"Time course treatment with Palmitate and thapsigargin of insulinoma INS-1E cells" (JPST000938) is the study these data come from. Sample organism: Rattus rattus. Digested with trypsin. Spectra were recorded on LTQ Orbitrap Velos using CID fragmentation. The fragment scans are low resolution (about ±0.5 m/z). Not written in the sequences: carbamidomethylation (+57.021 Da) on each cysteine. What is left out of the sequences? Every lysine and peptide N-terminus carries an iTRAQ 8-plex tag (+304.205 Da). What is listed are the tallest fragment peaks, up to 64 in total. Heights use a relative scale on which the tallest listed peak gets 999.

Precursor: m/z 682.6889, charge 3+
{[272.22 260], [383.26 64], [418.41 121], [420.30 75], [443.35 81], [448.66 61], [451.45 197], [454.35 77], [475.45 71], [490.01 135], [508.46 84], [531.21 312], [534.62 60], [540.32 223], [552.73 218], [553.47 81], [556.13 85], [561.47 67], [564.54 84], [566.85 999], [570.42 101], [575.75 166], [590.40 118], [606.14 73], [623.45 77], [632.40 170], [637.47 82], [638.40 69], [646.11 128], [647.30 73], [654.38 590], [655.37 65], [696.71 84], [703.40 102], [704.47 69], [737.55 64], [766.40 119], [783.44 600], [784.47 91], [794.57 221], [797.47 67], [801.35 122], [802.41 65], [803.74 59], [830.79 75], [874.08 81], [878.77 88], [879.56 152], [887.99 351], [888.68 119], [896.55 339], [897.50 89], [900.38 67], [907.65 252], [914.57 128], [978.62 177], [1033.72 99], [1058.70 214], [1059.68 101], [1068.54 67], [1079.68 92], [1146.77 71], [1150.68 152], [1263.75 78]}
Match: IGDFGLATALEND(-18.01)GNPR [0.85] or something else [0.15]
Elemental formula: C82[13C]7H140N25[15N]O29; Monoisotopic mass: 2045.0485 Da; Precursor mass error: -1.8 ppm; Intensity explained: 65%; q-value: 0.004; Protein match: Interferon-induced, double-stranded RNA-activated protein kinase (Eif2ak2, Q63184); Residues: 389-405; Measured neutral mass: 2045.045 Da; Order taken from the database: G14-N15, P16-R17
Interpreted peaks: 272.22 = y2, 418.41 = b1, 443.35 = y4, 448.66 = y8^2+, 454.35 = b6^2+, 475.45 = b2, 490.01 = b7^2+, 531.21 = b8-18^2+, 540.32 = y5, 561.47 = y11-18^2+, 566.85 = b9-18^2+, 570.42 = y11^2+, 590.40 = b3, 623.45 = b10-18^2+, 632.40 = b10^2+, 654.38 = y6, 737.55 = b4, 766.40 = y7-17, 783.44 = y7, 784.47 = y7 M+1, 794.57 = b5, 887.99 = b15^2+, 896.55 = y8, 897.50 = y8 M+1, 907.65 = b6, 978.62 = b7, 1068.54 = y10, 1079.68 = b8, 1150.68 = b9, 1263.75 = b10